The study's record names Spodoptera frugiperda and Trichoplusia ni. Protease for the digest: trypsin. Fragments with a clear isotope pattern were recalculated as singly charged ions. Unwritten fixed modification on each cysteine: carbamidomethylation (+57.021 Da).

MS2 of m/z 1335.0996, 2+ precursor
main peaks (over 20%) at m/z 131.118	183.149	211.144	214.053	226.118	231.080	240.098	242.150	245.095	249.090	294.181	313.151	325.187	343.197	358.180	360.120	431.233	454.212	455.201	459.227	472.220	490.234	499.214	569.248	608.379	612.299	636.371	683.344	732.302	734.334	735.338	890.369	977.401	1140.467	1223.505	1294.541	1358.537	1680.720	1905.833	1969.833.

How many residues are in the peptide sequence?
Number of residues: 23.

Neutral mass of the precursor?
2668.185 Da, from (m/z − 1.00728) × 2.

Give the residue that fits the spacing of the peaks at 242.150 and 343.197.
Taking the difference yields 101.047, in agreement with threonine (T), residue mass 101.048.

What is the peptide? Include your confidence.
1. LQTM[Oxidation]PLPQSGEIAM[Oxidation]YSGTYDCFK	99%

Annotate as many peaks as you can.
y17-CH4SO at 1905.833, TM[Oxidation] internal at 249.090, b3 at 343.197, b2 at 242.150, y17 at 1969.833, y8 at 977.401, b3-H2O at 325.187, y9 at 1140.467, y11-CH4SO at 1294.541, y3 at 454.212, PQ internal at 226.118, PL-CO internal at 183.149, y7 at 890.369, b4-H2O at 472.220, b4 at 490.234, y2 at 294.181, TM[Oxidation]PL internal at 459.227, PQSGE internal at 499.214, y5 at 732.302, b6-CH4SO at 636.371, y10-CH4SO at 1223.505, M[Oxidation]PL internal at 358.180, PQS internal at 313.151, y15-CH4SO at 1680.720, M[Oxidation]P internal at 245.095, PL internal at 211.144, PQSGEI internal at 612.299, y11 at 1358.537, TM[Oxidation]-H2O internal at 231.080, b6-NH3 at 683.344

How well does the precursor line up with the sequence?
The mass error is -0.5 ppm, as the calculated m/z is 1335.1002.

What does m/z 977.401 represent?
What appears at m/z 977.401 is y8, namely the last 8 residues (SGTYDCFK), charge 1+.

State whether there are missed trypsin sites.
Zero.

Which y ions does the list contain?
y2, y3, y5, y7, y8, y9, y11 and y17.